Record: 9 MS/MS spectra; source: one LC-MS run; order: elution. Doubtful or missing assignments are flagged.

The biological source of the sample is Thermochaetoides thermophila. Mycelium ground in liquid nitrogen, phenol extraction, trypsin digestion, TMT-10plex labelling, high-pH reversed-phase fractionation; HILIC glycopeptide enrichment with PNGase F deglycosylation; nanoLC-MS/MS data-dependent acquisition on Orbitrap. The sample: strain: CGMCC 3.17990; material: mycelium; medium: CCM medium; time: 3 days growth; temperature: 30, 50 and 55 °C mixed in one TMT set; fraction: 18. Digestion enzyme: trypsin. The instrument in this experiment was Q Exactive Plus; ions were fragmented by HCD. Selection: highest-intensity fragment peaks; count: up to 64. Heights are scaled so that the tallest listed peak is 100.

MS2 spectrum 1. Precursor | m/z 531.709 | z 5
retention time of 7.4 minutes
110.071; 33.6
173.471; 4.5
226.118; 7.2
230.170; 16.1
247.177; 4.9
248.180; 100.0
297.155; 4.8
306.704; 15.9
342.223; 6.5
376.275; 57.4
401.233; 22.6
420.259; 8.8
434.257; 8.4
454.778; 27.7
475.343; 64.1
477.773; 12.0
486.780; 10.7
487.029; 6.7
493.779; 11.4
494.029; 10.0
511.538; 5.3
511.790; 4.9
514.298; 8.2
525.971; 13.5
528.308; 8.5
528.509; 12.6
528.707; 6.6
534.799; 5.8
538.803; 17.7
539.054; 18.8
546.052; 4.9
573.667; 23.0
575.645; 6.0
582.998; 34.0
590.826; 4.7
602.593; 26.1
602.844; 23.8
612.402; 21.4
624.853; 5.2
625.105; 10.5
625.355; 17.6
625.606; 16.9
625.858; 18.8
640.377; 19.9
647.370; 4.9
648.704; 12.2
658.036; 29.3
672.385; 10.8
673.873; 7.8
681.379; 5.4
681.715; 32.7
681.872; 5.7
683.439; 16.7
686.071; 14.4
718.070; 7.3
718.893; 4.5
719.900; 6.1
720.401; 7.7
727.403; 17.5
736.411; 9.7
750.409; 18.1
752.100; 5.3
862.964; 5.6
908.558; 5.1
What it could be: unidentified

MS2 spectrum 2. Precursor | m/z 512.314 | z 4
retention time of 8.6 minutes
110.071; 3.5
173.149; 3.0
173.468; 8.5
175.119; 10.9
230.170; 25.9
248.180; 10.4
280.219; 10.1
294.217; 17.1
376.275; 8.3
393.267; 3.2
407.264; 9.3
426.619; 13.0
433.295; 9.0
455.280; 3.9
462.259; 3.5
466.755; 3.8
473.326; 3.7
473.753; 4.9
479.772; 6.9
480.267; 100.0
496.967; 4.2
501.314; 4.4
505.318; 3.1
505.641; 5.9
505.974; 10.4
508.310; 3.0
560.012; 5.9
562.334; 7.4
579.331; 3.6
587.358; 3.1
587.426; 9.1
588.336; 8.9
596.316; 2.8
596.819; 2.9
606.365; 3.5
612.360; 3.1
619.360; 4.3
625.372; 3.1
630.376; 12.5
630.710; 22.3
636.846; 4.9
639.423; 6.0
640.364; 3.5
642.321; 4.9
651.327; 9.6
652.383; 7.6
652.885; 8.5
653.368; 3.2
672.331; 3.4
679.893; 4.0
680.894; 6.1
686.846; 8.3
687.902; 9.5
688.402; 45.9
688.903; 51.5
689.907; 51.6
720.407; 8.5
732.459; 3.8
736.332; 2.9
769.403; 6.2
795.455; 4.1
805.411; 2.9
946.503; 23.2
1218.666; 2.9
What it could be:
* (+229.16)-GPAQGEPK(+229.16)PK(+229.16)PPR 90%
Bond coverage: 8 of 12
Peaks accounted for:
m/z 175.119: y_1
m/z 639.423: y_7++
m/z 426.619: y_7+++
m/z 732.459: y_9++
m/z 587.358: y_12+++
m/z 455.280: b_3
m/z 640.364: b_5
m/z 769.403: b_6
m/z 612.360: b_8++
m/z 560.012: b_10+++
m/z 230.170: tag ion

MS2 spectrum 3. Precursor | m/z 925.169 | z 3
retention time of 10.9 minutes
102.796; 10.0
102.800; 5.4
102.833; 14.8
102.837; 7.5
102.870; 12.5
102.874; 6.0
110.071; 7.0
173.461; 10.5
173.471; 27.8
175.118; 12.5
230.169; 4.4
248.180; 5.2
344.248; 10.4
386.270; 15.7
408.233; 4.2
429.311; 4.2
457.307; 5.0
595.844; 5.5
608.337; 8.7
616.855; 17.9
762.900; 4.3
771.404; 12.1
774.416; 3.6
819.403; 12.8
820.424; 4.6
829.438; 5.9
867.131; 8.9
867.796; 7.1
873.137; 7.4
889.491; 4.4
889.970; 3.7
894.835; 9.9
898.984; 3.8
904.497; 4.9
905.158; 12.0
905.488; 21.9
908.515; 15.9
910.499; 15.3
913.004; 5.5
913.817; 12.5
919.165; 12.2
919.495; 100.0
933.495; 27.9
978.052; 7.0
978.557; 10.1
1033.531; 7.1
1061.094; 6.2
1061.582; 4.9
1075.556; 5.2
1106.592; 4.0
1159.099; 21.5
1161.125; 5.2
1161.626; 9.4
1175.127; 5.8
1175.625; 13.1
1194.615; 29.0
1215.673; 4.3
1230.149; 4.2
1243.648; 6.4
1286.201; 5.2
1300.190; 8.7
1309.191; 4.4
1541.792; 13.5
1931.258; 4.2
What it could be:
* (+229.16)-RAPAPGEAPRPPNTVTIPC(+57.02)HHIR 90%
Bond coverage: 10 of 22
Peaks accounted for:
m/z 175.118: y_1
m/z 819.403: y_6
m/z 1033.531: y_8
m/z 1541.792: y_13
m/z 771.404: y_13++
m/z 933.495: y_16++
m/z 1159.099: y_21++
m/z 1194.615: y_22++
m/z 386.270: b_1
m/z 457.307: b_2
m/z 908.515: b_7
m/z 616.855: b_10++
m/z 978.052: b_17++
m/z 1106.592: b_19++
m/z 1175.127: b_20++
m/z 1243.648: b_21++
m/z 1300.190: b_22++
m/z 408.233: y_3-NH3
m/z 1215.673: b_10-NH3
m/z 608.337: b_10-NH3++
m/z 913.004: b_16-NH3++
m/z 429.311: a_2
m/z 919.165: prec-H2O+++
m/z 919.495: prec-NH3+++
m/z 110.071: imm. H
m/z 230.169: tag ion
m/z 978.557: b_17++ isotope
m/z 1175.625: b_20++ isotope

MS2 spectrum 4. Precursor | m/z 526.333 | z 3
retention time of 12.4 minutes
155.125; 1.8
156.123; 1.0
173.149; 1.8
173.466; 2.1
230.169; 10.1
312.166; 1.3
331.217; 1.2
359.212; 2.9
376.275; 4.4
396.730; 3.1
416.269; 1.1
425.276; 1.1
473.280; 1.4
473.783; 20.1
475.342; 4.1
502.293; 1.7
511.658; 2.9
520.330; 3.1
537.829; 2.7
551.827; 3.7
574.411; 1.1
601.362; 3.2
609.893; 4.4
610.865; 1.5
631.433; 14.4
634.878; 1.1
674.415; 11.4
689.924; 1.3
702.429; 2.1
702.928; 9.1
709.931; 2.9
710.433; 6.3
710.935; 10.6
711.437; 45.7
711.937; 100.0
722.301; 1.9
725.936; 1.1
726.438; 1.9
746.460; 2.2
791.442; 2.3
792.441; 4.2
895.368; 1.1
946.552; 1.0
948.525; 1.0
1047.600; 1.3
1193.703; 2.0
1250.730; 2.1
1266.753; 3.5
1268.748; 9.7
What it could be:
* (+229.16)-ETK(+229.16)GVEVK(+229.16) 30%
Peaks accounted for:
m/z 376.275: y_1
m/z 475.342: y_2
m/z 609.893: y_7++
m/z 359.212: b_1
m/z 551.827: b_6++
m/z 601.362: b_7++
m/z 331.217: a_1
m/z 520.330: prec-H2O+++
m/z 230.169: tag ion

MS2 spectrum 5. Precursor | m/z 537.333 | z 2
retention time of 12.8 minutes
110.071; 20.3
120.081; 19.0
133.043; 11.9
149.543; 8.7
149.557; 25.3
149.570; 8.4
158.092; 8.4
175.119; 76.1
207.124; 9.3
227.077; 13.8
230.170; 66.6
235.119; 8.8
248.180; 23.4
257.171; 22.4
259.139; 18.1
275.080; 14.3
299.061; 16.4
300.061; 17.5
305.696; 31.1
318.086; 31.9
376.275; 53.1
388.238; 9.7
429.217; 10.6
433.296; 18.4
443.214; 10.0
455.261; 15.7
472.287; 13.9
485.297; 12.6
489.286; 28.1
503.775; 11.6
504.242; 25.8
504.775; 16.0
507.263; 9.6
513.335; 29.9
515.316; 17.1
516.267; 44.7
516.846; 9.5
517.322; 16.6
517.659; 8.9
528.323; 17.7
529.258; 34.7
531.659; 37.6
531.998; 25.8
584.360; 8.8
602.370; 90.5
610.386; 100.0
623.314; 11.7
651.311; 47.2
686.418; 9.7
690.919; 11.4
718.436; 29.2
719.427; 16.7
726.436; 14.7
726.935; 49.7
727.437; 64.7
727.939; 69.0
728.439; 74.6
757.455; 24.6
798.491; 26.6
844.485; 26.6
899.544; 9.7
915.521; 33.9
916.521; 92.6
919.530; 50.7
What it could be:
* (+229.16)-SATLPVTR 80%
Peaks accounted for:
m/z 175.119: y_1
m/z 472.287: y_4
m/z 686.418: y_6
m/z 757.455: y_7
m/z 388.238: b_2
m/z 489.286: b_3
m/z 602.370: b_4
m/z 798.491: b_6
m/z 899.544: b_7
m/z 158.092: y_1-NH3
m/z 259.139: y_2-NH3
m/z 455.261: y_4-NH3
m/z 584.360: b_4-H2O
m/z 528.323: prec-H2O++
m/z 230.170: tag ion

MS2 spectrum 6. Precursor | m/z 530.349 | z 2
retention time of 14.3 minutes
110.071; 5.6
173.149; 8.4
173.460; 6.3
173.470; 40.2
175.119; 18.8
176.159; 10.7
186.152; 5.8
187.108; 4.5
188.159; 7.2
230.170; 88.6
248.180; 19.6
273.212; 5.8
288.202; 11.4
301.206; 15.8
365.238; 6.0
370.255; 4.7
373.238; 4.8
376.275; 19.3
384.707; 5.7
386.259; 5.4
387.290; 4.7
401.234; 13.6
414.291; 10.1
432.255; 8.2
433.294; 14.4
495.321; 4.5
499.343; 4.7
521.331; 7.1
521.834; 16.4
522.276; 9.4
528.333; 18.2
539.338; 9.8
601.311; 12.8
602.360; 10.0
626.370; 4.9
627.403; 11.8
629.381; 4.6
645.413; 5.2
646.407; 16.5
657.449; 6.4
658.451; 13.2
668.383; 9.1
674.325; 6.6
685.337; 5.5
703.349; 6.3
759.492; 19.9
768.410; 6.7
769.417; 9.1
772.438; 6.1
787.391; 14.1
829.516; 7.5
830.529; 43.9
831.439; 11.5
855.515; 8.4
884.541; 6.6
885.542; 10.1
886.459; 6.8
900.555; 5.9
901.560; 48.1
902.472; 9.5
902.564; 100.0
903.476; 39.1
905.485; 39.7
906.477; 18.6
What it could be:
* (+229.16)-AGVAVGK(+229.16) 30%
Peaks accounted for:
m/z 376.275: y_1
m/z 433.294: y_2
m/z 759.492: y_6
m/z 301.206: b_1
m/z 528.333: b_4
m/z 627.403: b_5
m/z 273.212: a_1
m/z 521.834: prec-NH3++
m/z 230.170: tag ion

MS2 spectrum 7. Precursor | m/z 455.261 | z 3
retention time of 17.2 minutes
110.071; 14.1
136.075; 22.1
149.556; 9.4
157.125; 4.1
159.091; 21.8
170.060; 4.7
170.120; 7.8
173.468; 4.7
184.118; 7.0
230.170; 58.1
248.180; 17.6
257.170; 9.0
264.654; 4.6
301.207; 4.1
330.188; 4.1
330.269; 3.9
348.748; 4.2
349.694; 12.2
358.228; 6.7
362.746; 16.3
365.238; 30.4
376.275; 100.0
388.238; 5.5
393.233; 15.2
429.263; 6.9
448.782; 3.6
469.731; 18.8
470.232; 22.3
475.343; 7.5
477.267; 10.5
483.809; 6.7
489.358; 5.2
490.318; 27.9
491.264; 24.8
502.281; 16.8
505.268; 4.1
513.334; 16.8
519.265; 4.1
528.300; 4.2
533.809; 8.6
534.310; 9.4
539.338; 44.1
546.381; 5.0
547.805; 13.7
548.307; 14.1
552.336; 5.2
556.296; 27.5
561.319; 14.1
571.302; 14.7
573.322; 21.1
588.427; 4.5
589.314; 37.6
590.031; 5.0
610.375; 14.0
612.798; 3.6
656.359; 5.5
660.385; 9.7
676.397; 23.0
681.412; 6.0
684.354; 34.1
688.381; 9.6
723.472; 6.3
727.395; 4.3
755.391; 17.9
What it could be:
* (+229.16)-ASNSVWNK(+229.16) 95%
Bond coverage: 7 of 7
Peaks accounted for:
m/z 376.275: y_1
m/z 490.318: y_2
m/z 676.397: y_3
m/z 301.207: b_1
m/z 388.238: b_2
m/z 502.281: b_3
m/z 589.314: b_4
m/z 688.381: b_5
m/z 330.188: y_3-NH3++
m/z 571.302: b_4-H2O
m/z 561.319: a_4
m/z 660.385: a_5
m/z 159.091: imm. W
m/z 230.170: tag ion

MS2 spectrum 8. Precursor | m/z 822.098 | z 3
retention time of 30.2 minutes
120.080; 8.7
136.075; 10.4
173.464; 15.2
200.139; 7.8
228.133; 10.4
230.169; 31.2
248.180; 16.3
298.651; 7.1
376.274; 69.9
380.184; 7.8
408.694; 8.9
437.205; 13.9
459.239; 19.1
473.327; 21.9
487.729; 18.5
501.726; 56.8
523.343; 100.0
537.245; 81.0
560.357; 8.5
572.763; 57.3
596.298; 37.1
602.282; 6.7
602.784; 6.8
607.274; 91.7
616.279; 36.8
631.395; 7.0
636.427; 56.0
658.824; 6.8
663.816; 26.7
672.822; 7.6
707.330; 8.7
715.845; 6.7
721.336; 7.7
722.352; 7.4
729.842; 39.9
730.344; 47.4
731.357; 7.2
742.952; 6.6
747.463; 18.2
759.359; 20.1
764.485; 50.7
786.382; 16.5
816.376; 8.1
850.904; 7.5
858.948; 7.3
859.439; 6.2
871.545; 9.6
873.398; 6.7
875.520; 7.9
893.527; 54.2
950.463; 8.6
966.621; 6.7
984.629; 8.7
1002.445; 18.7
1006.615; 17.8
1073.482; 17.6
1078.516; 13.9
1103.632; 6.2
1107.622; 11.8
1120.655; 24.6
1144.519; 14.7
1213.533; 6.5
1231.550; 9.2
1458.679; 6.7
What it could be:
* (+229.16)-NDHYGGEAASLNLEQLFK(+229.16) 99%
Bond coverage: 16 of 17
Peaks accounted for:
m/z 376.274: y_1
m/z 523.343: y_2
m/z 636.427: y_3
m/z 764.485: y_4
m/z 893.527: y_5
m/z 1006.615: y_6
m/z 1120.655: y_7
m/z 459.239: b_2
m/z 596.298: b_3
m/z 298.651: b_3++
m/z 759.359: b_4
m/z 380.184: b_4++
m/z 816.376: b_5
m/z 408.694: b_5++
m/z 873.398: b_6
m/z 437.205: b_6++
m/z 1002.445: b_7
m/z 501.726: b_7++
m/z 1073.482: b_8
m/z 537.245: b_8++
m/z 1144.519: b_9
m/z 572.763: b_9++
m/z 1231.550: b_10
m/z 616.279: b_10++
m/z 672.822: b_11++
m/z 1458.679: b_12
m/z 729.842: b_12++
m/z 786.382: b_13++
m/z 850.904: b_14++
m/z 747.463: y_4-NH3
m/z 875.520: y_5-H2O
m/z 1103.632: y_7-NH3
m/z 1213.533: b_10-H2O
m/z 607.274: b_10-H2O++
m/z 663.816: b_11-H2O++
m/z 200.139: internal-LN-CO
m/z 228.133: internal-LN
m/z 120.080: imm. F
m/z 136.075: imm. Y
m/z 230.169: tag ion
m/z 730.344: b_12++ isotope

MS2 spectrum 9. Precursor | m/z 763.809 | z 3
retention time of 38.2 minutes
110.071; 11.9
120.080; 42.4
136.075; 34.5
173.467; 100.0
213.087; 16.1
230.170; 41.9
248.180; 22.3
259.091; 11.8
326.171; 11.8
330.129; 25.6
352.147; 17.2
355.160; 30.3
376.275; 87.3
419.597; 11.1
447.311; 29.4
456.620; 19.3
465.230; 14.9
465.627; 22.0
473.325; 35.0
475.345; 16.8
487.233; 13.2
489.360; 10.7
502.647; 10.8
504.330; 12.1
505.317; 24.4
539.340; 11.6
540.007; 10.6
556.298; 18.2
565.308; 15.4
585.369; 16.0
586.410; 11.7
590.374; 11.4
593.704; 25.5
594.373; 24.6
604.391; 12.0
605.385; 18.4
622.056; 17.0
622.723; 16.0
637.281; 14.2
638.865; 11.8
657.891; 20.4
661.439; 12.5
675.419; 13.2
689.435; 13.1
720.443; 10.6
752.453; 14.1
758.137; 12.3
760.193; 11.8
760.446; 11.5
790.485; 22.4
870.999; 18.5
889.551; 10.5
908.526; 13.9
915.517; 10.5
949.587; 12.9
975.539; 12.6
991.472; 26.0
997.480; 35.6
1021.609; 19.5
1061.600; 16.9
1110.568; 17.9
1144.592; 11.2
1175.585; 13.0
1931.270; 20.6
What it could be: no peptide assigned